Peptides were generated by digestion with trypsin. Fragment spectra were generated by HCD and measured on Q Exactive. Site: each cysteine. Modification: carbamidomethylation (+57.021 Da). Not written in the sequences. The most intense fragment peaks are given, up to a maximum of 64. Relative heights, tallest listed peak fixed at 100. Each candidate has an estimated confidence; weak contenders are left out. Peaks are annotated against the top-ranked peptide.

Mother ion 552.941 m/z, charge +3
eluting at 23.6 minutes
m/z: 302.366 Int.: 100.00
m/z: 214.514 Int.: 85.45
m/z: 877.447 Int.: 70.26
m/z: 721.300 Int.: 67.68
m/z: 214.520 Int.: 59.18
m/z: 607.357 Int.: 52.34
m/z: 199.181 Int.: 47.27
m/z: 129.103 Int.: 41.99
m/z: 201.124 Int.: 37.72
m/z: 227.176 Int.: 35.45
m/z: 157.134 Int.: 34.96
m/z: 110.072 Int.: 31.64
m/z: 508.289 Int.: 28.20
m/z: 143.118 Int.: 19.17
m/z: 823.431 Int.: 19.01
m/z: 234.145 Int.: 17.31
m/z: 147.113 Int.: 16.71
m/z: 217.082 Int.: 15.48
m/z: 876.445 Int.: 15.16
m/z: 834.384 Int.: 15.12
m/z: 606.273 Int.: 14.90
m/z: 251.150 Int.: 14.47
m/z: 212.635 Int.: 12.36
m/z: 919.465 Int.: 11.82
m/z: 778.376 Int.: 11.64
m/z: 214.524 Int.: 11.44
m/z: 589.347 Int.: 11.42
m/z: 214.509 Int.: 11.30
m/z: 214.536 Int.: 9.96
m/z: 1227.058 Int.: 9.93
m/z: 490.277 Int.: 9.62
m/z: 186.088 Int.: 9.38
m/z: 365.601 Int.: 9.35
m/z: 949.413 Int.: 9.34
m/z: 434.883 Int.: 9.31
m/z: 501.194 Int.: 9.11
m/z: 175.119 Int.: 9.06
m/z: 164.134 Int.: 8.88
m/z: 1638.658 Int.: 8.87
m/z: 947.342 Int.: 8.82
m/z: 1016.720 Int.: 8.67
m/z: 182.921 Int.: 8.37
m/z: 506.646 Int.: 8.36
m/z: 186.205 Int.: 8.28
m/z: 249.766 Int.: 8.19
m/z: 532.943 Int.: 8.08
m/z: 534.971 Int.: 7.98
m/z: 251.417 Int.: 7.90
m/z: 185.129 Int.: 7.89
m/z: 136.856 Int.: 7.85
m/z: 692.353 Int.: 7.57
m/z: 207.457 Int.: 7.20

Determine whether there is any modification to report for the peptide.
No, nothing to report.

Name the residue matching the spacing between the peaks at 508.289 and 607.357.
A gap of 99.068 fits valine (V), residue mass 99.068.

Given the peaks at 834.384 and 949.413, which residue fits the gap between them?
Measured gap 115.029 versus residue mass 115.027: a match to aspartate (D).

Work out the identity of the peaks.
147.113 y1, 234.145 y2, 606.273 y5, 721.300 y6, 834.384 y7, 949.413 y8, 251.150 b2, 508.289 b5, 607.357 b6, 823.431 b8, 129.103 y1-H2O, 490.277 b5-H2O, 589.347 b6-H2O, 110.072 imm(H)

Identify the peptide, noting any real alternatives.
LHGSLVTDIDENESK
Reliability: confident
Next best: -